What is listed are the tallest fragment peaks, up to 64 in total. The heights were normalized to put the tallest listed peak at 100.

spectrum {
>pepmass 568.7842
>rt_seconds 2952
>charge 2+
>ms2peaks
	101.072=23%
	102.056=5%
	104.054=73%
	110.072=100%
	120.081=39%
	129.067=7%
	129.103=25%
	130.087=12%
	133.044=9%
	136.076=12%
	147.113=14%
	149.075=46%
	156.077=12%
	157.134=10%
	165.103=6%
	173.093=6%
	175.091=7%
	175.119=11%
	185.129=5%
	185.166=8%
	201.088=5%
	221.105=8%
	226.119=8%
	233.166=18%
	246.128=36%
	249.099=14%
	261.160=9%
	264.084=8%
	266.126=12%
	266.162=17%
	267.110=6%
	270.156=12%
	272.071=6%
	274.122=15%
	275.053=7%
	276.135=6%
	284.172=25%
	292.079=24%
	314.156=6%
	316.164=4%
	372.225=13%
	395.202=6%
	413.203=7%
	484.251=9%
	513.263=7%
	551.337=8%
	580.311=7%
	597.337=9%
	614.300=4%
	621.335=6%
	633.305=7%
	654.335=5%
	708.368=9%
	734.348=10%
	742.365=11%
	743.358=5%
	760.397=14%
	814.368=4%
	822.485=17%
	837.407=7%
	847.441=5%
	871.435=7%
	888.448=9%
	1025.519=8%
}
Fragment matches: 175.12 y1 +R; 580.31 y4 +YLE; 708.37 y5 +Q; 837.41 y6 +E; 201.09 b2 +EA; 102.06 a1; 173.09 a2; 101.07 immonium Q; 136.08 immonium Y
Rank 1: EAVEQYLER (confidence 0.90)
Mods: none
Monoisotopic mass: 1135.5510 Da
Mass error: +2.5 ppm
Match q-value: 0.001
Order not shown by the fragments: E1-A2, Y6-E8

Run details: The sample was digested using trypsin. Fragment spectra were generated by HCD and measured on Q Exactive HF.